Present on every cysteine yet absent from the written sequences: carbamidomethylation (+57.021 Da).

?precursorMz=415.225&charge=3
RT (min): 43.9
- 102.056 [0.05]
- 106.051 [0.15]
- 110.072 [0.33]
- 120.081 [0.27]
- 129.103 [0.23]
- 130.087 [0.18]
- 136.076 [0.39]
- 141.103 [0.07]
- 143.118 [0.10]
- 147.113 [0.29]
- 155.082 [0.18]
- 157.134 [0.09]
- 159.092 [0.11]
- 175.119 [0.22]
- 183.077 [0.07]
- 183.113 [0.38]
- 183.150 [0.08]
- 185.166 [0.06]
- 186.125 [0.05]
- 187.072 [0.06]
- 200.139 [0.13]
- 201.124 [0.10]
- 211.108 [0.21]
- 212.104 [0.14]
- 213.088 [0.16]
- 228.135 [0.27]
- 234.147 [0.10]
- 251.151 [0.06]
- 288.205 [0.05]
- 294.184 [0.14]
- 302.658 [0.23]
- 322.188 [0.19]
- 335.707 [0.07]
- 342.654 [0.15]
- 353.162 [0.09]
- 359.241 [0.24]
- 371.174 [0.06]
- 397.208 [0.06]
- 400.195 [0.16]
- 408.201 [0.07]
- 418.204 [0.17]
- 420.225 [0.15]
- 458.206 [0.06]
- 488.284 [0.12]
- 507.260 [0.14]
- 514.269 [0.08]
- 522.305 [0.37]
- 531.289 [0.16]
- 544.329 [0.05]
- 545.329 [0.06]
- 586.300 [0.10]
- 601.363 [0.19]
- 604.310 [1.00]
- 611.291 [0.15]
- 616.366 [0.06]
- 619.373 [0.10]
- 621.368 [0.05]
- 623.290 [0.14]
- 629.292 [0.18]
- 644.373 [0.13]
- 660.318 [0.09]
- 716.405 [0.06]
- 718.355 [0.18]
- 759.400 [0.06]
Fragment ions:
ion	m/z
y1 +R	175.119
y2 +I	288.205
y3 +A	359.241
y4 +Y	522.305
y5 +V	621.368
b5	408.201
b7 +SQ	623.290
imm(H)	110.072
imm(Y)	136.076
Proposed peptide: GGGHVSQVYAIR
Confidence: 85%
Competing matches: n/a
Elemental formula: C54H86N18O16
Theoretical neutral mass: 1242.6469 Da
Matched intensity: 19%
Backbone bonds with an ion: 6 of 11
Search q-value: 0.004
Observed mass: 1242.653 Da
Termini: one end was not made by the enzyme

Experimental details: The proteins had been digested by trypsin. Fragmentation by HCD.